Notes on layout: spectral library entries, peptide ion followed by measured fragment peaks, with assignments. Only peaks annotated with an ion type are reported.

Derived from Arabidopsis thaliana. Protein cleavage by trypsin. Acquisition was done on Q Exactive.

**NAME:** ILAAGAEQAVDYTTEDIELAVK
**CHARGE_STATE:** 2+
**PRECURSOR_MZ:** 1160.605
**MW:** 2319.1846
m=400.185;h=0.05 int. AEQA
m=430.306;h=0.07 y4
m=559.346;h=0.06 y5
m=626.352;h=0.06 b7
m=641.337;h=0.05 y11++
m=672.441;h=0.07 y6
m=754.411;h=0.06 b8
m=787.459;h=0.07 y7
m=825.450;h=0.08 b9
m=916.491;h=0.05 y8
m=1017.545;h=0.12 y9
m=1118.599;h=0.28 y10
m=1281.659;h=0.33 y11
m=1396.696;h=1.00 y12
m=1495.763;h=0.72 y13
m=1566.798;h=0.78 y14
m=1677.831;h=0.19 y15-NH3
m=1694.863;h=0.32 y15
m=1823.885;h=0.50 y16
m=1951.967;h=0.40 y18
Reliability: firm, 99%